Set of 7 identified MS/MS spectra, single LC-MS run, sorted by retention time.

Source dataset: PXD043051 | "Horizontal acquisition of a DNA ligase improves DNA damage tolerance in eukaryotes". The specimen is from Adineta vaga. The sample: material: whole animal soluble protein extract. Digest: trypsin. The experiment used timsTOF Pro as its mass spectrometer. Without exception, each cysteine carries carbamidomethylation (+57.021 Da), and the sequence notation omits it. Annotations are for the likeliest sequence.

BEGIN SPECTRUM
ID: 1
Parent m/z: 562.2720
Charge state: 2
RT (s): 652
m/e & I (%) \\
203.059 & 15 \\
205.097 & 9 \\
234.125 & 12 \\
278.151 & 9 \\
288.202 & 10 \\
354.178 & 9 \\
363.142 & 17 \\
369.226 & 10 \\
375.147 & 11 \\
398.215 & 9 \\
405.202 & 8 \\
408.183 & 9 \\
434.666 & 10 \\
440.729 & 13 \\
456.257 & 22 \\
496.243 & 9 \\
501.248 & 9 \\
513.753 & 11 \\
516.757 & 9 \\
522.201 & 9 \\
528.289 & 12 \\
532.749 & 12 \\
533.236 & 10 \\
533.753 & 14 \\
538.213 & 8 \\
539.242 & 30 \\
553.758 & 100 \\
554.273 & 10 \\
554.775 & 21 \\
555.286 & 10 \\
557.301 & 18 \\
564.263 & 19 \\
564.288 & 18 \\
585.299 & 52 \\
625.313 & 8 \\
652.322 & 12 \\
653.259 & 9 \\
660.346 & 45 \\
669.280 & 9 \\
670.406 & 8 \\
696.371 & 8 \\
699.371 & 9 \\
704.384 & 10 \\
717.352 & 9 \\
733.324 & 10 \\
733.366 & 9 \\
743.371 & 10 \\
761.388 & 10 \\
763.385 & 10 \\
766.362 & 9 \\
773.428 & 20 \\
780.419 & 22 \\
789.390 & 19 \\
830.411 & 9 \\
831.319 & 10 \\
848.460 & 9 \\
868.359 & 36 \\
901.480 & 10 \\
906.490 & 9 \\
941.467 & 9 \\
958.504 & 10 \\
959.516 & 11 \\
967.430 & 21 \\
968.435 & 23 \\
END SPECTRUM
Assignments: 539.242 [y4], 868.359 [y7 +AEE], 967.430 [y8 +V], 456.257 [b4], 585.299 [b5 +E], 789.390 [b7 +FG], 375.147 [y3-NH3], 557.301 [a5], 553.758 [parent-NH3++], 968.435 [y8 13C]
Top candidate: RVAEEFGCR
Reliability: 99%
Share of listed intensity explained: 35%
Observed mass: 1122.529 Da

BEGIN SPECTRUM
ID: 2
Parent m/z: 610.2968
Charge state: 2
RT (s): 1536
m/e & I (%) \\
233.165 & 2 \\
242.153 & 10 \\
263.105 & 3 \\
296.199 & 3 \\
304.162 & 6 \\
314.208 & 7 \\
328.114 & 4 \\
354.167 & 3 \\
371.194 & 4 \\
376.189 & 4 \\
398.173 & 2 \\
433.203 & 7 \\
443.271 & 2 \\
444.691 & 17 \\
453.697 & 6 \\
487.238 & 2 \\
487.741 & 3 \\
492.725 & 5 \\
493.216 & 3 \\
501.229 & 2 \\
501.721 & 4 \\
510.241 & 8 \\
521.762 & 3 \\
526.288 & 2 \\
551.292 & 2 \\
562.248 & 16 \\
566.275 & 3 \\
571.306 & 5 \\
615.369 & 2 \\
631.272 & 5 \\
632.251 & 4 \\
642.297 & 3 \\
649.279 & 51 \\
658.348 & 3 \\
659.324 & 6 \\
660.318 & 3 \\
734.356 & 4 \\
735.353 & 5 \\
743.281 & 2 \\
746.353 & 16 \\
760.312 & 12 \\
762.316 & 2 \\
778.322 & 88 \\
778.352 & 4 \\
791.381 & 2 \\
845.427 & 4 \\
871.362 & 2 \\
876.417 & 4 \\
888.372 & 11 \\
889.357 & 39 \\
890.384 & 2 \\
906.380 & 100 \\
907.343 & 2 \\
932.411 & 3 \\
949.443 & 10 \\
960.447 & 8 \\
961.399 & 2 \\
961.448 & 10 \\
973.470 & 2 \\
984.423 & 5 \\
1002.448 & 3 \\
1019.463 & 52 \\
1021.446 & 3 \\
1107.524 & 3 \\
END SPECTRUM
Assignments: 304.162 [y2 +ER], 433.203 [y3 +E], 562.248 [y4 +E], 649.279 [y5 +S], 778.322 [y6 +E], 906.380 [y7 +Q], 453.697 [y7++], 1019.463 [y8 +L], 510.241 [y8++], 314.208 [b3 +SLL], 571.306 [b5 +QE], 658.348 [b6 +S], 631.272 [y5-H2O], 632.251 [y5-NH3], 760.312 [y6-H2O], 888.372 [y7-H2O], 889.357 [y7-NH3], 444.691 [y7-H2O++], 1002.448 [y8-NH3], 501.229 [y8-H2O++], 501.721 [y8-NH3++], 296.199 [b3-H2O], 371.194 [int(LQE)]
Top candidate: SLLQESEEER
Reliability: 99%
Share of listed intensity explained: 73%
Observed mass: 1218.579 Da
Probably mixed in: IFDVSNNQQR/2 at m/z 610.81, with 376.189 [b3], 659.324 [y5], 746.353 [y6], 845.427 [y7], 960.447 [y8], 1107.524 [y9]

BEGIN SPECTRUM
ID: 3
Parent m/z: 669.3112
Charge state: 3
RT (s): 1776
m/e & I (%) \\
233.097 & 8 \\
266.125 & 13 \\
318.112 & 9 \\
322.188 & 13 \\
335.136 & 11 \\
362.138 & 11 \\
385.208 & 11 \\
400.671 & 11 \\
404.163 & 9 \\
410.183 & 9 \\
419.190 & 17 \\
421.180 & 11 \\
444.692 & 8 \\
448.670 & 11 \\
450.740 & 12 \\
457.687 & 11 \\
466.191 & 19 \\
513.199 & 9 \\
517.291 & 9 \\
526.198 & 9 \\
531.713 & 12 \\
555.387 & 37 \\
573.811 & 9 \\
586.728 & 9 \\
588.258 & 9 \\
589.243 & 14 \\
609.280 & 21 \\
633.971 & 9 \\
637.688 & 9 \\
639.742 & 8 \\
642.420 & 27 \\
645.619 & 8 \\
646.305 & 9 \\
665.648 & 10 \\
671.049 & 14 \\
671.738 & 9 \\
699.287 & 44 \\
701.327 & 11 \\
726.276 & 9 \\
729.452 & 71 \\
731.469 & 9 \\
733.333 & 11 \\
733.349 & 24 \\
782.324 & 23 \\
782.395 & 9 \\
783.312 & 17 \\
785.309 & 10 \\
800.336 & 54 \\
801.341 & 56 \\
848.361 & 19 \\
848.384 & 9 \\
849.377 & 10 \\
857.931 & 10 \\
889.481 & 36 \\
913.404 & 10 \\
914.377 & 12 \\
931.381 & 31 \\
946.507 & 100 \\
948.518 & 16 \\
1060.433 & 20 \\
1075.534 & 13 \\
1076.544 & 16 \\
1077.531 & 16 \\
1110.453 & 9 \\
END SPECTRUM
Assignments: 555.387 [y5], 642.420 [y6 +S], 729.452 [y7 +S], 889.481 [y8 +C], 946.507 [y9 +G], 1075.534 [y10 +E], 699.287 [b6], 800.336 [b7 +T], 400.671 [b7++], 931.381 [b8 +M], 466.191 [b8++], 1060.433 [b9 +E], 726.276 [b13++], 782.324 [b7-H2O], 783.312 [b7-NH3], 457.687 [b8-NH3++], 233.097 [int(TM)], 266.125 [int(HQ)], 318.112 [int(MEG)], 362.138 [int(TME)], 385.208 [int(SSPL)], 1076.544 [y10 13C]
Top candidate: SMHQSQTMEGCSSPLVVK
Reliability: 90%
Share of listed intensity explained: 53%
Observed mass: 2004.912 Da

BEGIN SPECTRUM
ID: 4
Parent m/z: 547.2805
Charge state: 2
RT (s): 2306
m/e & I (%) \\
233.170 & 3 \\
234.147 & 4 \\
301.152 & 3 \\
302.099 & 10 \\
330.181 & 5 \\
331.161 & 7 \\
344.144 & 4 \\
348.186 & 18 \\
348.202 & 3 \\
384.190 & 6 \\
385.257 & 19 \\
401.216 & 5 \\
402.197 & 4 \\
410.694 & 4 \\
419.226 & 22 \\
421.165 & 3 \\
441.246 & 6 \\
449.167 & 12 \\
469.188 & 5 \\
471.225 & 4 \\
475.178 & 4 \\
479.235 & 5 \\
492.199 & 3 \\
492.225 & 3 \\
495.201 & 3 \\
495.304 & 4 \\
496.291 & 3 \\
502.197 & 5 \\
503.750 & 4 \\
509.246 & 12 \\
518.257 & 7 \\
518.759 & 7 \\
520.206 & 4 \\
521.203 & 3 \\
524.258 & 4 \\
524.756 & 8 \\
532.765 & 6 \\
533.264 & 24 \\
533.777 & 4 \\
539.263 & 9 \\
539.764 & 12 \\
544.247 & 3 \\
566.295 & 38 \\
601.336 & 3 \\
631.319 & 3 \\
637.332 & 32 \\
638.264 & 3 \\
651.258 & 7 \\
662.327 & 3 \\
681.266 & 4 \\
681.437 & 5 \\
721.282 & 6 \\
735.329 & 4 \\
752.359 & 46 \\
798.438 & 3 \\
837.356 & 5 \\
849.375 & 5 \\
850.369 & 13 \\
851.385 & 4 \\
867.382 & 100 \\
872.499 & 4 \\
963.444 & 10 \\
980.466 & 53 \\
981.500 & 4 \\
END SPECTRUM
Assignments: 234.147 [y2 +SK], 348.186 [y3 +N], 419.226 [y4 +A], 566.295 [y5 +F], 637.332 [y6 +A], 752.359 [y7 +D], 867.382 [y8 +D], 980.466 [y9 +L], 330.181 [y3-H2O], 331.161 [y3-NH3], 401.216 [y4-H2O], 402.197 [y4-NH3], 735.329 [y7-NH3], 849.375 [y8-H2O], 850.369 [y8-NH3], 963.444 [y9-NH3], 302.099 [int(DDA)], 344.144 [int(LDD)], 449.167 [int(DDAF)]
Top candidate: ILDDAFANSK
Reliability: 99%
Share of listed intensity explained: 61%
Observed mass: 1092.546 Da

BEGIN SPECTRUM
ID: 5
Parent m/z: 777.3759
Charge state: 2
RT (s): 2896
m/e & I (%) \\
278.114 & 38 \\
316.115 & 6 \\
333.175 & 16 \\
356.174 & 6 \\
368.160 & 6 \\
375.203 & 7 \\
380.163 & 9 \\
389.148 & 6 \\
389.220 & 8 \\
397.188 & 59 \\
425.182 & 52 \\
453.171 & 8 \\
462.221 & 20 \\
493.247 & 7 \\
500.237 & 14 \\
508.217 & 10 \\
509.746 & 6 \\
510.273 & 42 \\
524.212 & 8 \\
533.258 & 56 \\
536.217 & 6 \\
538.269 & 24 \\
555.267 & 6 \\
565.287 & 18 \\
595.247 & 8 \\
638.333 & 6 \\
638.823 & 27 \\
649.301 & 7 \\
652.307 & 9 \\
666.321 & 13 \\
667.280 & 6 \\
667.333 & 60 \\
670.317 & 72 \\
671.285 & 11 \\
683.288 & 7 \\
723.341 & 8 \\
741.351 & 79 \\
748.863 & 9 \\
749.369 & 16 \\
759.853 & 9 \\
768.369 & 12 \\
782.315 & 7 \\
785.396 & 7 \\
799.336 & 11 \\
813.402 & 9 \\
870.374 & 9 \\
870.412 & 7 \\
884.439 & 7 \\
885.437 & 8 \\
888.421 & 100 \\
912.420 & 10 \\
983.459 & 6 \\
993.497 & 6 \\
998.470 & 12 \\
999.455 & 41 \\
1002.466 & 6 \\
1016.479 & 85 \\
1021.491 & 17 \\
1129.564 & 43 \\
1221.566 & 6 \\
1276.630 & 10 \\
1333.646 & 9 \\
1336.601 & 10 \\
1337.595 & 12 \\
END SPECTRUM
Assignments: 333.175 [y3 +DAK], 462.221 [y4 +E], 533.258 [y5 +A], 670.317 [y6 +H], 741.351 [y7 +A], 888.421 [y8 +F], 1016.479 [y9 +Q], 1129.564 [y10 +I], 565.287 [y10++], 1276.630 [y11 +F], 638.823 [y11++], 1333.646 [y12 +G], 667.333 [y12++], 748.863 [y13++ +Y], 278.114 [b3 +GYG], 425.182 [b4 +F], 538.269 [b5 +I], 666.321 [b6 +Q], 813.402 [b7 +F], 884.439 [b8 +A], 1021.491 [b9 +H], 1221.566 [b11 +AE], 1336.601 [b12 +D], 652.307 [y6-H2O], 723.341 [y7-H2O], 870.412 [y8-H2O], 998.470 [y9-H2O], 999.455 [y9-NH3], 500.237 [y9-NH3++], 649.301 [b6-NH3], 397.188 [a4], 510.273 [a5], 638.333 [a6], 785.396 [a7], 993.497 [a9], 768.369 [parent-H2O++], 316.115 [int(AED)], 356.174 [int(FAH)], 368.160 [int(YGF)], 389.220 [int(FIQ)], 453.171 [int(HAED)], 749.369 [y13++ 13C], 1337.595 [b12 13C]
Top candidate: GYGFIQFAHAEDAK
Reliability: 99%
Share of listed intensity explained: 87%
Observed mass: 1552.737 Da

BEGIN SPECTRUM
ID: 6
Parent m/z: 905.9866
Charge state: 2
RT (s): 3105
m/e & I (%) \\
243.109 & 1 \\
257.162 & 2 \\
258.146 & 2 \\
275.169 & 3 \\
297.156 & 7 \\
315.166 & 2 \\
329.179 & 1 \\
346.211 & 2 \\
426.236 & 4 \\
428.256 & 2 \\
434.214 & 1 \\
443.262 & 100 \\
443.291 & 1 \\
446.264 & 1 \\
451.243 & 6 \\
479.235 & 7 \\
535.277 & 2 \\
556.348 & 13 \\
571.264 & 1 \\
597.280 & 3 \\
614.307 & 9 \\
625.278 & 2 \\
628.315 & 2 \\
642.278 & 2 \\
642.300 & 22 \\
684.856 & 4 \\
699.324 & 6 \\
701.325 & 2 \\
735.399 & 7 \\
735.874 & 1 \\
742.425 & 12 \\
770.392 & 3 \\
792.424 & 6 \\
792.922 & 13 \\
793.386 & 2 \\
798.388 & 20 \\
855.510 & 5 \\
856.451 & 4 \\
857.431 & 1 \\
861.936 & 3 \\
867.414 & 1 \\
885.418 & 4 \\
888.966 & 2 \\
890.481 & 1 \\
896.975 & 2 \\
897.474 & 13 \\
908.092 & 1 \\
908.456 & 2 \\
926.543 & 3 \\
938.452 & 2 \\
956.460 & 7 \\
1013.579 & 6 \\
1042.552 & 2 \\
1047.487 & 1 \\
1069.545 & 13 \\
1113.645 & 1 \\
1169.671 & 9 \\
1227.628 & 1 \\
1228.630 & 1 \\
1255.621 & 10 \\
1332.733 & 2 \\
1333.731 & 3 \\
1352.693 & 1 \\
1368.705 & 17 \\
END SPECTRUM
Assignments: 275.169 [y2 +QK], 346.211 [y3 +A], 443.262 [y4 +P], 556.348 [y5 +I], 742.425 [y6 +W], 855.510 [y7 +L], 926.543 [y8 +A], 1013.579 [y9 +S], 1169.671 [y11 +GV], 1332.733 [y12 +Y], 735.399 [y13++ +H], 792.424 [y14++ +N], 856.451 [y15++ +Q], 479.235 [b4], 642.300 [b5 +Y], 699.324 [b6 +G], 798.388 [b7 +V], 885.418 [b8 +S], 956.460 [b9 +A], 1069.545 [b10 +L], 535.277 [b10++], 1255.621 [b11 +W], 628.315 [b11++], 1368.705 [b12 +I], 684.856 [b12++], 257.162 [y2-H2O], 258.146 [y2-NH3], 329.179 [y3-NH3], 426.236 [y4-NH3], 625.278 [b5-NH3], 867.414 [b8-H2O], 434.214 [b8-H2O++], 938.452 [b9-H2O], 451.243 [a4], 614.307 [a5], 770.392 [a7], 857.431 [a8], 1227.628 [a11], 896.975 [parent-H2O++], 897.474 [parent-NH3++], 243.109 [int(QN)], 297.156 [int(PAQ)], 315.166 [int(GVSA)], 1228.630 [a11 13C]
Top candidate: VQNHYGVSALWIPAQK
Reliability: 99%
Share of listed intensity explained: 88%
Observed mass: 1809.959 Da

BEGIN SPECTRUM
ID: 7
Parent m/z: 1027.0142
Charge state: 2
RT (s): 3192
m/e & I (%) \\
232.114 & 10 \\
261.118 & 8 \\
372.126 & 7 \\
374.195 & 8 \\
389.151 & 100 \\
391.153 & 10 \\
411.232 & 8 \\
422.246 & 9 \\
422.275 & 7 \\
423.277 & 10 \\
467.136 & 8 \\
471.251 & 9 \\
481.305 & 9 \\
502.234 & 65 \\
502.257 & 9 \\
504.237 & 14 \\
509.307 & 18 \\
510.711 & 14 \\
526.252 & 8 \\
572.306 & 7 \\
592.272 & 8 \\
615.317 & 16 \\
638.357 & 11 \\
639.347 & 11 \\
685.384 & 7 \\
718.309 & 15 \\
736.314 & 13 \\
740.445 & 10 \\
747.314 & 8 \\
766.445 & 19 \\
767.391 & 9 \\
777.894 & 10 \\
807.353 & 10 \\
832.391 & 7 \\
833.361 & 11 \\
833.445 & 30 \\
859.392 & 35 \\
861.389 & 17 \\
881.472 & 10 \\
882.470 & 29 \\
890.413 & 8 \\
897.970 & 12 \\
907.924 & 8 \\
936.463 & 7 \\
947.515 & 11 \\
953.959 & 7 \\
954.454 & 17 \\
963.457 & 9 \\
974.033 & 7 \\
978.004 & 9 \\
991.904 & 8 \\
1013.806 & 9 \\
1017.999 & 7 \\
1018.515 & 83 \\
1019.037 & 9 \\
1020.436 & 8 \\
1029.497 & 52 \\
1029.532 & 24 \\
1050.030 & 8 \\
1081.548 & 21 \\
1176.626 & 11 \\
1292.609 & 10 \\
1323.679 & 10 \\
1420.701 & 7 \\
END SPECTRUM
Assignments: 422.275 [y3 +FKK], 509.307 [y4 +S], 638.357 [y5 +E], 766.445 [y6 +K], 881.472 [y7 +D], 1081.548 [y9 +AE], 1323.679 [y11 +EI], 389.151 [b3 +CVE], 502.234 [b4 +L], 615.317 [b5 +I], 859.392 [b7 +DE], 953.959 [b16++], 1176.626 [y10-H2O], 1420.701 [y12-H2O], 767.391 [y13-H2O++], 954.454 [b8-H2O], 232.114 [a2], 1017.999 [parent-H2O++]
Top candidate: CVELIDEIAEDKESFKK
Reliability: 99%
Share of listed intensity explained: 39%
Observed mass: 2052.014 Da